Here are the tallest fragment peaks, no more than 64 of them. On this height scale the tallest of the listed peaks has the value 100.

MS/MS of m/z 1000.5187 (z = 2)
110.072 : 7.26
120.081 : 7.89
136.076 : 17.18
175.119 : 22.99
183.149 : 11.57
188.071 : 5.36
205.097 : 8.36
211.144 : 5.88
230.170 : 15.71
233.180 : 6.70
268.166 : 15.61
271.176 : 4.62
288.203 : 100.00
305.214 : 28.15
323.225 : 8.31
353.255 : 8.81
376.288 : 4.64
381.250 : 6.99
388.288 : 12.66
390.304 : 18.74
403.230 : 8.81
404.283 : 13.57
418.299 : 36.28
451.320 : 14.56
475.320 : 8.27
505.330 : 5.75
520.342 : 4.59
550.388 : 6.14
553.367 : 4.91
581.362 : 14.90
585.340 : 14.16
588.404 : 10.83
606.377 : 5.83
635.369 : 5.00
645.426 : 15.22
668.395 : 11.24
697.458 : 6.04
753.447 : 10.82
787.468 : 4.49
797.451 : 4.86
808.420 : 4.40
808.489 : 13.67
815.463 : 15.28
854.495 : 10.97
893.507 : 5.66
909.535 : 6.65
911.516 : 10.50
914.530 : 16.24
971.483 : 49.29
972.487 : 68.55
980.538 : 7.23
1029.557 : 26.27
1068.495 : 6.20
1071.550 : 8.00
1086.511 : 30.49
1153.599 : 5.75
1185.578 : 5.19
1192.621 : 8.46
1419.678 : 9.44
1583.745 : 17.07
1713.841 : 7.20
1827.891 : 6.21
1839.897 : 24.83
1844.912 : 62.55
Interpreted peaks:
175.119 → y1
288.203 → y2
403.230 → y3
808.420 → y6
971.483 → y7
1086.511 → y8
1185.578 → y9
1419.678 → y11
418.299 → b1
581.362 → b2
668.395 → b3
815.463 → b4
914.530 → b5
1029.557 → b6
1192.621 → b7
271.176 → y2-NH3
1068.495 → y8-H2O
797.451 → b4-H2O
390.304 → a1
553.367 → a2
787.468 → a4
120.081 → immonium F
136.076 → immonium Y
305.214 → whole tag
Top candidate: (tmtpro)-LYSFVN(deam)YYLEDLR [99%]
Modifications: a TMTpro tag on the N-terminus and deamidation on N6 | Elemental formula: C89[13C]7H139N17[15N]2O27 | Theoretical neutral mass: 1999.0263 Da | Explained intensity: 48% | Bond coverage: 10 of 12 | Source protein: Myomesin-1 (LOC103059929, A0A9F2WCQ1) | Residues: 79-91 | Taxon: Python bivittatus | Measured neutral mass: 1999.023 Da | Order not shown by the fragments: Y8-E10

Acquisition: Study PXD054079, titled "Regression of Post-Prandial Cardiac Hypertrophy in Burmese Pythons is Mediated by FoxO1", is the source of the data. Sample: Python bivittatus. The digest was prepared with trypsin. The instrument in this experiment was Q Exactive HF-X. Charge deconvolution was applied to those fragments whose charge was readable.